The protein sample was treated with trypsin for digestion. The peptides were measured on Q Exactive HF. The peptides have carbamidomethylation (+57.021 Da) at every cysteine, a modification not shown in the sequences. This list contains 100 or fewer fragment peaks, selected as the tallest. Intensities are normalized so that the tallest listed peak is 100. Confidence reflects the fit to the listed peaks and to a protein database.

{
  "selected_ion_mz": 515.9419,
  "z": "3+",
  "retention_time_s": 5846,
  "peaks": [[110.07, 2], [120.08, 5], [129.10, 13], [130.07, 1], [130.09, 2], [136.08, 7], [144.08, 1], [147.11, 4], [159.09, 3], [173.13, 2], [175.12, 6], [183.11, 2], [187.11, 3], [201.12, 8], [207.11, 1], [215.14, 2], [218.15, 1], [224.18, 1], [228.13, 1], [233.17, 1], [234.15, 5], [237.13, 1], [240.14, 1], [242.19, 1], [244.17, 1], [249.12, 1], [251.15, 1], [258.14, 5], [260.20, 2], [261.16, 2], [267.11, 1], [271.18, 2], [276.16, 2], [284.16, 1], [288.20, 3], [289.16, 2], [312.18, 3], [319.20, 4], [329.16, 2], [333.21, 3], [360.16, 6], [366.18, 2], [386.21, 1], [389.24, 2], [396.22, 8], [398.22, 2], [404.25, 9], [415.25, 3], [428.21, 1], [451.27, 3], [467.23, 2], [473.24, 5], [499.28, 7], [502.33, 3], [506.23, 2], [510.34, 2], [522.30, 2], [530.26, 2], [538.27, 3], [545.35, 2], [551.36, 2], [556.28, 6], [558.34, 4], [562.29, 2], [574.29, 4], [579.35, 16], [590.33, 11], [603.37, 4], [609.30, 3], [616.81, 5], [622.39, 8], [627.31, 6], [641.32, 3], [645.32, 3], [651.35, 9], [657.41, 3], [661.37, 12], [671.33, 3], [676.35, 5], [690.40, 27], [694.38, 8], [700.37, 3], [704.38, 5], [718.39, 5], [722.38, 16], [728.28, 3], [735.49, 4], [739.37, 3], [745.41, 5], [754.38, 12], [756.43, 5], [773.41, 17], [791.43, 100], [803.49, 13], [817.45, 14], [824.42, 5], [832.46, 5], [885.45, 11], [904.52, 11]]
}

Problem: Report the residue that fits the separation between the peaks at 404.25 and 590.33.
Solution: Difference 186.08, in line with tryptophan (W) (residue mass 186.08).

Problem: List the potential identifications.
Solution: LTVHEAAYAWAVSK (0.99)

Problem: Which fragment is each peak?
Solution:
110.07  H immonium
129.10  y1-H2O
130.09  y1-NH3
136.08  Y immonium
147.11  y1
159.09  W immonium
215.14  b2
234.15  y2
329.16  int AWA
333.21  y3
404.25  y4
451.27  b4
467.23  int TVHE
590.33  y5
616.81  y11^2+
651.35  b6
661.37  y6
704.38  b7-H2O
722.38  b7
773.41  precursor^2+
824.42  y7
885.45  b8
Likely also present: KLPDFLTAK, charge 2, m/z 516.81; its peaks: y2 218.15, b2 242.19, y3 319.20, y5 579.35, y6 694.38, y7 791.43, y8 904.52